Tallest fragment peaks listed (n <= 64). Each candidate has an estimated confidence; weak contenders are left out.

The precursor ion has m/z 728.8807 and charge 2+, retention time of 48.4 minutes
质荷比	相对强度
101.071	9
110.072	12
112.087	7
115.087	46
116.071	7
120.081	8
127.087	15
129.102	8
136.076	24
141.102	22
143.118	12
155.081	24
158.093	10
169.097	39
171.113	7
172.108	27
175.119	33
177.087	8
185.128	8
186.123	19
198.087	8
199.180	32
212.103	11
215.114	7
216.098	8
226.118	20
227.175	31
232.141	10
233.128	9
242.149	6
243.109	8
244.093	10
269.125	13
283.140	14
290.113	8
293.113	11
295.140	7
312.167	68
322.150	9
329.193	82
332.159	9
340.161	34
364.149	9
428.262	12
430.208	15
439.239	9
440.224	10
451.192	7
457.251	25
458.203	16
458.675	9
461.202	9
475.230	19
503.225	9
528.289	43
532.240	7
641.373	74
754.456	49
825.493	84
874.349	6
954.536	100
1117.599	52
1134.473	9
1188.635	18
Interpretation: GGGPAYEAILAQPGR (99%)
PTMs: none; Chemical formula: C64H101N19O20; Precursor error: -0.1 ppm; Matched intensity: 78%; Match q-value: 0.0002; Residues whose order the peaks leave open: G1-P4
Ion assignments: 954.536 -> y9; 825.493 -> y8; 329.193 -> y3; 641.373 -> y6; 312.167 -> y3-17; 1117.599 -> y10; 754.456 -> y7; 528.289 -> y5; 169.097 -> int PA; 340.161 -> b5; 175.119 -> y1; 199.180 -> int IL-28; 227.175 -> int IL; 457.251 -> y4; 136.076 -> imm(Y); 155.081 -> int GP; 141.102 -> int PA-28; 226.118 -> int QP; 475.230 -> a6; 1188.635 -> y11; 127.087 -> int GP-28; 283.140 -> int QPG; 269.125 -> b4; 293.113 -> int YE; 212.103 -> int GGP; 158.093 -> y1-17; 232.141 -> y2; 440.224 -> y4-17; 503.225 -> b6; 439.239 -> y4-18; 322.150 -> b5-18; 332.159 -> int PAY; 461.202 -> int PAYE; 101.071 -> imm(Q); 364.149 -> int AYE; 185.128 -> int AI; 215.114 -> y2-17; 112.087 -> imm(R-17); 532.240 -> int PAYEA

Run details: Species of origin: Synechococcus elongatus PCC 7942 = FACHB-805. Sample details: strain: PCC 7942; material: isolated thylakoid membranes; genotype: wild type; medium: BG11; treatment: growth light (40 µmol photons m-2 s-1); time: 14 days. Enzyme: trypsin. Which instrument? Q Exactive.